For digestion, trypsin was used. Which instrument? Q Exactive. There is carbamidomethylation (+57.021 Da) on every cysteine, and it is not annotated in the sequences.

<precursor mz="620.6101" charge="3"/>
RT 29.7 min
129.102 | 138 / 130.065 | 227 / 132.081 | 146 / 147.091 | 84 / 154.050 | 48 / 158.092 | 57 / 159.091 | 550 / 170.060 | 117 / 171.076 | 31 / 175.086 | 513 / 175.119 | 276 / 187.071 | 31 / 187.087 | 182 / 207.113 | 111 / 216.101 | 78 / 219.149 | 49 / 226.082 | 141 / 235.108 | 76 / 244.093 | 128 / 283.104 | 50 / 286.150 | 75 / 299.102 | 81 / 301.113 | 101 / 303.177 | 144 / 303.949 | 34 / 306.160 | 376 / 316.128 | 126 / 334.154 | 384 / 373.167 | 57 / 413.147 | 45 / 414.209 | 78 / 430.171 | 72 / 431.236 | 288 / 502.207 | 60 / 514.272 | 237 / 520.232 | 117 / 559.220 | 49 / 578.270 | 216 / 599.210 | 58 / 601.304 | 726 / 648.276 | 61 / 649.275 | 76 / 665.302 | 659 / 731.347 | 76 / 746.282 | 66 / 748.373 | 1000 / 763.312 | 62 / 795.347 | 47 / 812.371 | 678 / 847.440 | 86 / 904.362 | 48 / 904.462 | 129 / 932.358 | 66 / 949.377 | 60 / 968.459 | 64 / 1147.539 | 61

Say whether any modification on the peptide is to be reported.
Yes. Modification entry: oxidation on M11.

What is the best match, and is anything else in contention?
1) FWWENEGVFSM(ox)QQR | high

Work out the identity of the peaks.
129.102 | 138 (n/a) / 130.065 | 227 (n/a) / 132.081 | 146 (n/a) / 147.091 | 84 (n/a) / 154.050 | 48 (n/a) / 158.092 | 57 (y1-NH3) / 159.091 | 550 (Imm-W) / 170.060 | 117 (n/a) / 171.076 | 31 (n/a) / 175.086 | 513 (n/a) / 175.119 | 276 (y1) / 187.071 | 31 (int. EG) / 187.087 | 182 (n/a) / 207.113 | 111 (int. FS-CO) / 216.101 | 78 (n/a) / 219.149 | 49 (n/a) / 226.082 | 141 (int. EN-H2O) / 235.108 | 76 (int. FS) / 244.093 | 128 (int. EN) / 283.104 | 50 (int. NEG-H2O) / 286.150 | 75 (y2-NH3) / 299.102 | 81 (n/a) / 301.113 | 101 (int. NEG) / 303.177 | 144 (y2) / 303.949 | 34 (n/a) / 306.160 | 376 (a2) / 316.128 | 126 (int. WE) / 334.154 | 384 (b2) / 373.167 | 57 (int. WW) / 413.147 | 45 (n/a) / 414.209 | 78 (y3-NH3) / 430.171 | 72 (int. WEN) / 431.236 | 288 (y3) / 502.207 | 60 (int. WWE) / 514.272 | 237 (y4-CH4SO) / 520.232 | 117 (b3) / 559.220 | 49 (n/a) / 578.270 | 216 (y4) / 599.210 | 58 (n/a) / 601.304 | 726 (y5-CH4SO) / 648.276 | 61 (y5-NH3) / 649.275 | 76 (b4) / 665.302 | 659 (y5) / 731.347 | 76 (n/a) / 746.282 | 66 (n/a) / 748.373 | 1000 (y6-CH4SO) / 763.312 | 62 (b5) / 795.347 | 47 (y6-NH3) / 812.371 | 678 (y6) / 847.440 | 86 (y7-CH4SO) / 904.362 | 48 (n/a) / 904.462 | 129 (y8-CH4SO) / 932.358 | 66 (b7-NH3) / 949.377 | 60 (b7) / 968.459 | 64 (y8) / 1147.539 | 61 (y10-CH4SO)

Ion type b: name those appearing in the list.
b2, b3, b4, b5 and b7.